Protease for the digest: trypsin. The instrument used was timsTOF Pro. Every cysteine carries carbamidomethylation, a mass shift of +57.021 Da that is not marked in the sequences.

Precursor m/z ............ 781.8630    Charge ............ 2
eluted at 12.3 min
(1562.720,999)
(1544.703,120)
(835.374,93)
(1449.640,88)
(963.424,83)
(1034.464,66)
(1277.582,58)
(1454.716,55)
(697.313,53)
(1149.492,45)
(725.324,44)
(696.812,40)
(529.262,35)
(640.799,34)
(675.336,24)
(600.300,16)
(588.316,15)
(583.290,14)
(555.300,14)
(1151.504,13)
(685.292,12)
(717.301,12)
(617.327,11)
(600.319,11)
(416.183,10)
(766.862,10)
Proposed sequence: LGDKDAQCSGLQDR
Assignment confidence: 0.99
Not ruled out: none in contention
Mods: only the fixed ones
Chemical formula: C61H103N21O25S
Monoisotopic mass: 1561.7155 Da
Error: -2.6 ppm
Explained intensity: 84%
Bond coverage: 9 of 13
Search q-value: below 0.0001
Explained peaks: 529.262 = b5 | 588.316 = y5 | 600.300 = b6 | 675.336 = y6 | 696.812 = y12^2+ | 697.313 = y12^2+ isotope | 725.324 = y13^2+ | 835.374 = y7 | 963.424 = y8 | 1034.464 = y9 | 1149.492 = y10 | 1277.582 = y11 | 1449.640 = y13 | 1562.720 = precursor